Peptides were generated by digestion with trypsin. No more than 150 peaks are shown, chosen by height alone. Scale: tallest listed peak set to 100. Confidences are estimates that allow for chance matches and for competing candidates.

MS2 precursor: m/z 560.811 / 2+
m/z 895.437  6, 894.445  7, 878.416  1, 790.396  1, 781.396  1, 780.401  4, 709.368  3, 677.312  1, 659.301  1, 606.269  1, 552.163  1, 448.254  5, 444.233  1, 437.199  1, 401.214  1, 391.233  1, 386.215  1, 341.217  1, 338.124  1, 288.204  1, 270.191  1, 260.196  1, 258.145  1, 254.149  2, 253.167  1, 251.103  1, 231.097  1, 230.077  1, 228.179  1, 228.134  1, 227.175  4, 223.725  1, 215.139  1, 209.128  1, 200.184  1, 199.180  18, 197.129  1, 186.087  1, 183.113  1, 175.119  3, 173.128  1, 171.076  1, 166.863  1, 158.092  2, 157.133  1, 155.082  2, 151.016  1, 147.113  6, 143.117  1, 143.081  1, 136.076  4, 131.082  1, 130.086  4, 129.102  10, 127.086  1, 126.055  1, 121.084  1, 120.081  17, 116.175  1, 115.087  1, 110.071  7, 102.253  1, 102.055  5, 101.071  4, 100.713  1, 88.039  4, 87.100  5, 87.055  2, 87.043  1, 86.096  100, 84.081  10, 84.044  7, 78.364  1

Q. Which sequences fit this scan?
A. LLNAFNGPFK - 99%

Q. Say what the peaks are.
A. {"147.113": "y1 +K", "391.233": "y3 +PF", "448.254": "y4 +G", "709.368": "y6 +FN", "780.401": "y7 +A", "894.445": "y8 +N", "227.175": "b2 +LL", "341.217": "b3 +N", "129.102": "y1-H2O", "130.086": "y1-NH3", "199.180": "a2", "127.086": "internal GP-CO", "155.082": "internal GP", "158.092": "internal NA-CO", "186.087": "internal NA", "228.134": "internal LN", "84.081": "imm K-NH3", "86.096": "imm L/I", "87.055": "imm N", "120.081": "imm F", "87.100": "imm L/I iso1", "121.084": "imm F iso1", "200.184": "a2 iso1", "228.179": "b2 iso1"}

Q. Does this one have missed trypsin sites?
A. No missed cleavages.

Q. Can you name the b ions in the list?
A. b2 and b3.